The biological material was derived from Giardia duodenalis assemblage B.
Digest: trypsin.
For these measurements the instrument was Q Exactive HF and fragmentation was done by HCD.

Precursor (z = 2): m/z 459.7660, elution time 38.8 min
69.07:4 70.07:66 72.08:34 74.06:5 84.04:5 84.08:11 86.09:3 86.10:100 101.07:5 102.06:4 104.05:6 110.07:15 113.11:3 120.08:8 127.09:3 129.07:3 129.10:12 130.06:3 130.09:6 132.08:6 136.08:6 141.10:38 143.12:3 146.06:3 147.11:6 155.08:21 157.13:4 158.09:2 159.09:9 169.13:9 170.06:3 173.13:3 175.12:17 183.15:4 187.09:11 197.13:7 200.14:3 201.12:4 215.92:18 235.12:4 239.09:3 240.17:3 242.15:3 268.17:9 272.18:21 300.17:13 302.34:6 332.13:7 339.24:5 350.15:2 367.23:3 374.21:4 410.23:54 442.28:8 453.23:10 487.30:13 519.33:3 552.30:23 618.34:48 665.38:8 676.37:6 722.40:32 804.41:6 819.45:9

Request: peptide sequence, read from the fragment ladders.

The precursor appears at m/z 459.7660 with charge 2+; its neutral mass is 917.517 Da.

y series read C-terminus first; origin at water plus a proton (19.018):
y1 175.12: +156.10 = R
y3 453.23: +278.11 = a gap (could be D + Y, or F + M, in either order)
y4 552.30: +99.07 = V
y5 665.38: +113.08 = L/I
y6 722.40: +57.02 = G
y7 819.45: +97.05 = P
The whole peptide (MH+) lies 99.07 above the last y ion, matching V

b ladder, read from the N-terminal end, beginning with a proton (1.007):
b2 197.13: +196.12 = a gap (could be P + V, in either order)
b4 367.23: +170.10 = a gap (could be A + V, or G + L/I, in either order)

That gives VPGLV<gap 278.11>R; these steps do not settle the rest. Mass does not tell L from I, so L stands for either.

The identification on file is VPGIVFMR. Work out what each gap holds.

Gap 278.11 -> FM (278.109)
Its calculated mass is 917.516 Da, and the precursor gives 917.517.

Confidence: firm
Peaks accounted for:
- imm(L/I), 86.10
- imm(P), 70.07
- y7²⁺, 410.23
- imm(V), 72.08
- y6, 722.40
- y4, 552.30
- internal PG, 155.08
- y1, 175.12
- y3, 453.23
- y7, 819.45
- internal PGI, 268.17
- a2, 169.13
- y5, 665.38
- imm(F), 120.08
- b2, 197.13
- imm(M), 104.05
- a4, 339.24
- internal PG-CO, 127.09
- b4, 367.23
- y1-NH3, 158.09